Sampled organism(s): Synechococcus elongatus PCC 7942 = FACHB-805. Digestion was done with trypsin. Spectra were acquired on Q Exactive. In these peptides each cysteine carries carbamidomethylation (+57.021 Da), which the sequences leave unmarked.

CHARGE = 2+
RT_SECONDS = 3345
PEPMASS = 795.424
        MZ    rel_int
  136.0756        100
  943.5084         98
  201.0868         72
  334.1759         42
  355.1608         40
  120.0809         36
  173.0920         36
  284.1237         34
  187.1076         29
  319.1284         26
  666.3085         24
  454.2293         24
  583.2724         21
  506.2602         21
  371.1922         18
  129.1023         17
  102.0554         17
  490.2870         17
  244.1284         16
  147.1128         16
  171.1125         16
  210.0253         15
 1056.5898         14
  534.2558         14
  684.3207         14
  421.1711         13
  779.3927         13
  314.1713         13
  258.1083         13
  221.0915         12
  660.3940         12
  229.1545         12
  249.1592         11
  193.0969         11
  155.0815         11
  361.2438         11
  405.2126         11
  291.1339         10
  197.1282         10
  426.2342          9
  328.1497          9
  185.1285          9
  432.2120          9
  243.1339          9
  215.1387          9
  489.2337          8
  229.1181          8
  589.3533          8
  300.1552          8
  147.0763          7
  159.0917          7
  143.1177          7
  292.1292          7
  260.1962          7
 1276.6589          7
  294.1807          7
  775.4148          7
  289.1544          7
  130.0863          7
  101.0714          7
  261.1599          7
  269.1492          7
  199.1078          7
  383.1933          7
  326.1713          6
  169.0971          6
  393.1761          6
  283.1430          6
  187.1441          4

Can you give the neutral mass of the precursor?
It is 1588.833 Da, since (m/z − 1.00728) × 2 gives that value.

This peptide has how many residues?
A total of 15 residues.

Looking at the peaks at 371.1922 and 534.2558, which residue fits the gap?
The interval measures 163.0636 and matches tyrosine (Y), residue mass 163.0633.

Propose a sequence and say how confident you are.
1. AELGYIPADAVETIK | 99%

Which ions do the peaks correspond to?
[(147.1128, "y1"), (260.1962, "y2"), (361.2438, "y3"), (490.2870, "y4"), (589.3533, "y5"), (660.3940, "y6"), (775.4148, "y7"), (943.5084, "y9"), (1056.5898, "y10"), (201.0868, "b2"), (314.1713, "b3"), (371.1922, "b4"), (534.2558, "b5"), (129.1023, "y1-H2O"), (130.0863, "y1-NH3"), (173.0920, "a2"), (506.2602, "a5"), (258.1083, "internal-ADA"), (284.1237, "internal-PAD"), (300.1552, "internal-ELG"), (334.1759, "internal-LGY"), (355.1608, "internal-PADA"), (454.2293, "internal-PADAV"), (583.2724, "internal-PADAVE"), (102.0554, "imm E"), (136.0756, "imm Y")]

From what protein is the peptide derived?
Adenylosuccinate lyase (Synpcc7942_0315, Q31RH2), residues 35 to 49; it is shared, with other genes numbering 2.